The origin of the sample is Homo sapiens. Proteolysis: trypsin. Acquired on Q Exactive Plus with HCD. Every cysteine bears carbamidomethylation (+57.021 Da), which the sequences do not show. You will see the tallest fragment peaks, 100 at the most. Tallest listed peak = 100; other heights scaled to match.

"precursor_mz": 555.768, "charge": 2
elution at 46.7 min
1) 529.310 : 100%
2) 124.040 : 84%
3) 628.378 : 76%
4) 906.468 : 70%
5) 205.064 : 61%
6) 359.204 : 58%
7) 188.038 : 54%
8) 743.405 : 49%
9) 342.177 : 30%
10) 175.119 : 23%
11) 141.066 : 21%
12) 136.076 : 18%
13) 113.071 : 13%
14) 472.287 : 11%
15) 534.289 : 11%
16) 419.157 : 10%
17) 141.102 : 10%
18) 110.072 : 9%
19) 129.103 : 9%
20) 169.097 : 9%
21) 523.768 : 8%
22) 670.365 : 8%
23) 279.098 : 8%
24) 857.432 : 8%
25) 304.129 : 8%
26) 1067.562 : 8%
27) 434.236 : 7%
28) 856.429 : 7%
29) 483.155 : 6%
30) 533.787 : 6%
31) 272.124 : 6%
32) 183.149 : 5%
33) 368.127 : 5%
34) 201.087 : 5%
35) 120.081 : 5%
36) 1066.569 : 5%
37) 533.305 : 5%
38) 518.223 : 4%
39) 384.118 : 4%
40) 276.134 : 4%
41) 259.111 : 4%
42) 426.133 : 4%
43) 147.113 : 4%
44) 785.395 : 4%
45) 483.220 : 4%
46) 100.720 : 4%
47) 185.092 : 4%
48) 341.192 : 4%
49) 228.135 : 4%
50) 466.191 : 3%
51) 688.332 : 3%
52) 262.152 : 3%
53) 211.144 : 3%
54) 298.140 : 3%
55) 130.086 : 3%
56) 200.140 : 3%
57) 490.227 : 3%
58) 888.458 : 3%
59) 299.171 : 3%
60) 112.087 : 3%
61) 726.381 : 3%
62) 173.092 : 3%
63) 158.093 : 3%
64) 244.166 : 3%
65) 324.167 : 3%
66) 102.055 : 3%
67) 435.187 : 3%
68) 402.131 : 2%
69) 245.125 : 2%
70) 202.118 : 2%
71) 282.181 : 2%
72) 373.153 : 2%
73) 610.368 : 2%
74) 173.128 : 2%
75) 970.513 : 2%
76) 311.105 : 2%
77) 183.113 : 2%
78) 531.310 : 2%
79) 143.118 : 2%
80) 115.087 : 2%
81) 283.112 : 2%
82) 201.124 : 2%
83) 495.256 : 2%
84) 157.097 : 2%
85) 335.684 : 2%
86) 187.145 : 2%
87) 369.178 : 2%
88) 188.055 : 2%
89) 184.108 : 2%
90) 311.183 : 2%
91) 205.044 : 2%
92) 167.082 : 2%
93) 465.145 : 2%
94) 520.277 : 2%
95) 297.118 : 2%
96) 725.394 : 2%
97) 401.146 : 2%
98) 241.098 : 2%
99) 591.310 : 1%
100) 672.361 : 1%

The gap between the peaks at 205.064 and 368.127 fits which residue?
The gap amounts to 163.063; the matching residue is tyrosine (Y) at residue mass 163.063.

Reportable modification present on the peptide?
Yes, namely oxidation on M2.

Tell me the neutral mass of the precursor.
Neutral mass = 2 × (m/z − 1.00728) = 1109.521 Da.

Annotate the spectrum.
112.09 -> Imm-R-NH3 | 129.10 -> VG-CO internal | 136.08 -> Imm-Y | 141.07 -> b2-CH4SO | 157.10 -> VG internal | 158.09 -> y1-NH3 | 167.08 -> PS-H2O internal | 175.12 -> y1 | 185.09 -> PS internal | 205.06 -> b2 | 245.13 -> y2-NH3 | 262.15 -> y2 | 272.12 -> DVG internal | 279.10 -> YD internal | 283.11 -> M[Oxidation]Y-CO internal | 304.13 -> b3-CH4SO | 311.11 -> M[Oxidation]Y internal | 341.19 -> y3-H2O | 342.18 -> y3-NH3 | 359.20 -> y3 | 368.13 -> b3 | 419.16 -> b4-CH4SO | 426.13 -> M[Oxidation]YD internal | 435.19 -> YDVG internal | 465.15 -> b4-H2O | 472.29 -> y4 | 483.16 -> b4 | 518.22 -> b5-CH4SO | 523.77 -> parent-CH4SO++ | 529.31 -> y5 | 610.37 -> y6-H2O | 628.38 -> y6 | 688.33 -> b7-CH4SO | 725.39 -> y7-H2O | 726.38 -> y7-NH3 | 743.41 -> y7 | 888.46 -> y8-H2O | 906.47 -> y8

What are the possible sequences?
GM[Oxidation]YDVGLPSR, probability 99%
Probable second peptide in the scan: IPAEANPLADHVSATR, 3+, precursor 554.63. Ions: 211.14 -> b2 | 282.18 -> b3 | 434.24 -> y4 | 533.31 -> y5 | 670.37 -> y6 | 785.40 -> y7 | 856.43 -> y8 | 1066.57 -> y10